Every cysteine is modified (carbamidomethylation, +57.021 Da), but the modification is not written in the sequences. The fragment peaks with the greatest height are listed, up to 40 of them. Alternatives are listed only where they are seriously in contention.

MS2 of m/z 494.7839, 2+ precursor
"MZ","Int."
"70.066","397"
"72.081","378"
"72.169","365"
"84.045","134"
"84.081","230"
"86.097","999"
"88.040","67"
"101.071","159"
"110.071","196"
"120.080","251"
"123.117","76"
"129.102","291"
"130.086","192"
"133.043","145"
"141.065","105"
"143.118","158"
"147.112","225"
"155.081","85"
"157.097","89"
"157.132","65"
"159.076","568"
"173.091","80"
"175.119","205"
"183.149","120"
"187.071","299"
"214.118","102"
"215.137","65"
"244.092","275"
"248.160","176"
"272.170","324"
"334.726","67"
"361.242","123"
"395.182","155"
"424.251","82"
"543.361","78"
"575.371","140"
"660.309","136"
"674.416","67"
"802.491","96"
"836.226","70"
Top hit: DAGAVTLLTK
Match probability: 0.99
Mods: none | Monoisotopic mass: 987.5601 Da | Backbone bonds with an ion: 6 of 9 | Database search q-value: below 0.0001 | Taxon: Nitrospira moscoviensis | Measured neutral mass: 987.553 Da | Residues whose order the peaks leave open: D1-A2, A4-V5, T6-L7
Labelled peaks: imm L/I (86.097) | a2 (159.076) | imm V (72.081) | b2 (187.071) | y1-H2O (129.102) | b3 (244.092) | imm K-NH3 (84.081) | y1 (147.112) | y1-NH3 (130.086) | y2 (248.160) | y5 (575.371) | y3 (361.242) | y8 (802.491) | a1 (88.040) | internal TL (215.137)

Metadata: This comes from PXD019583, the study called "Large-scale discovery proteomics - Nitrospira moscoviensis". The biological source of the sample is Nitrospira moscoviensis. Sample details: run type: fraction series; strain: M-1; genome: NZ_CP011801.1; material: cells; medium: NOB mineral salts medium with nitrite; setting: membrane bioreactor, steady state; extract: soluble protein fraction, high pH reversed-phase fractionated; fraction: high pH fraction 8. The digesting enzyme was trypsin. MS used: Q Exactive.